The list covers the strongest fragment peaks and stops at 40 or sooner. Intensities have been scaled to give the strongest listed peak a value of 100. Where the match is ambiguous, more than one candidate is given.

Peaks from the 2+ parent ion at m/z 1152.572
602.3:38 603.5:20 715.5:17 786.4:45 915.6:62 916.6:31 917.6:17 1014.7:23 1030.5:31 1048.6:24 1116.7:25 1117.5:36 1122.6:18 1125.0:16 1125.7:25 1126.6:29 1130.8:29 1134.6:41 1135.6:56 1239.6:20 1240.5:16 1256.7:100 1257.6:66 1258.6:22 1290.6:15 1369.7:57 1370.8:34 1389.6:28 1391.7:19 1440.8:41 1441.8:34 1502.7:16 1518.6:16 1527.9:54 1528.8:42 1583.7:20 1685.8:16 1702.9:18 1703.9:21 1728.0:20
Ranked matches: {"TC(cam)SVESLSAINQVEALNNLNK": "probable"}
Elemental formula: C95H162N28O36S | Calculated mass: 2303.1427 Da | Matched intensity: 73% | Bond coverage: 10 of 20 | From protein: Dual E2 ubiquitin-conjugating enzyme/E3 ubiquitin-protein ligase BIRC6 (Birc6, O88738) | Measured neutral mass: 2303.129 Da
Interpreted peaks: 602.3 y5+, 715.5 y6+, 786.4 y7+, 915.6 y8+, 1014.7 y9+, 1256.7 y11+, 1369.7 y12+, 1440.8 y13+, 1527.9 y14+, 1728.0 y16+, 1048.6 b10+, 1290.6 b12+, 1389.6 b13+, 1518.6 b14+, 1702.9 b16+, 1125.7 y10-NH3+, 1239.6 y11-NH3+, 1030.5 b10-H2O+, 1685.8 b16-NH3+, 603.5 y5+ M+1, 916.6 y8+ M+1, 1240.5 y11-NH3+ M+1, 1257.6 y11+ M+1, 1370.8 y12+ M+1, 1441.8 y13+ M+1, 1528.8 y14+ M+1, 1703.9 b16+ M+1

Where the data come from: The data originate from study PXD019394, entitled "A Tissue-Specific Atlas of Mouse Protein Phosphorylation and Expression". Sampled organism(s): Mus musculus. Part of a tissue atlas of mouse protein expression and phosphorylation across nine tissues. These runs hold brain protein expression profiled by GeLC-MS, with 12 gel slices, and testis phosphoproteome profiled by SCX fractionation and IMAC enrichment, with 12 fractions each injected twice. Recorded for this sample: run type: fraction series; material: brain; extract: whole proteome, in-gel tryptic digest; fraction: 1. Proteins were subjected to digestion with trypsin. These are CID spectra acquired on LTQ Orbitrap. MS2 resolution: low (0.5 m/z tolerance).